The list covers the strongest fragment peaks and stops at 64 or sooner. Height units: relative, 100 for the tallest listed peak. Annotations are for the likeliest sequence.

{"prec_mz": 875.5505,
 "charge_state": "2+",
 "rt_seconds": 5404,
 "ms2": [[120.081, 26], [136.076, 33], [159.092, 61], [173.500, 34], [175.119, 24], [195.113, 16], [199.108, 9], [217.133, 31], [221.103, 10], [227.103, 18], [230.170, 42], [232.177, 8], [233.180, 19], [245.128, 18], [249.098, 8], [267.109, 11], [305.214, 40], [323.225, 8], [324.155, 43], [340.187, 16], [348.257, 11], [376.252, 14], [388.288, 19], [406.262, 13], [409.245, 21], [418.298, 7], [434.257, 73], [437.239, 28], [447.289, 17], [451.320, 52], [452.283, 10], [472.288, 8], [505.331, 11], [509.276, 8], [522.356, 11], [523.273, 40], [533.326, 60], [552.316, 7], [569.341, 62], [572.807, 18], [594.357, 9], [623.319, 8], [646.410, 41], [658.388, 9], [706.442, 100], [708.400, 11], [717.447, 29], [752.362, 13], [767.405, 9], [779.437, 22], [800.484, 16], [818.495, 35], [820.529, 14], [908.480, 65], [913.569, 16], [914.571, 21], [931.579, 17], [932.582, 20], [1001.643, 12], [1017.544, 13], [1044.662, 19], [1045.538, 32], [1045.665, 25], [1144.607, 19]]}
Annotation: y1 +K(tmtpro) 451.320, y2 +A 522.356, y4 +PS 706.442, b1 +(tmtpro)-E 434.257, b2 +V 533.326, b3 +I 646.410, b4 +A 717.447, b5 +T 818.495, b6 +L 931.579, b7 +L 1044.662, b5-H2O 800.484, b6-H2O 913.569, a1 406.262, a2 505.331, cleaved tag 305.214, b6+i 932.582
Ranked matches:
- (tmtpro)-EVIATLLPSAK(tmtpro) - 99%
Modified residues: a TMTpro tag on the N-terminus and a TMTpro tag on K11; Molecular formula: C68[13C]14H142N14[15N]4O22; Monoisotopic mass: 1749.0897 Da; Precursor mass error: -1.9 ppm; Bonds covered: 9 of 10; Observed mass: 1749.086 Da; Stretches of unproven order: P8-S9

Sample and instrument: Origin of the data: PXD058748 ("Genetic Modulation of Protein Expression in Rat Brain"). Sample source (organism): Rattus norvegicus. Sample details: material: whole brain. The digesting enzyme was trypsin. Run on Orbitrap Fusion, fragmented with HCD.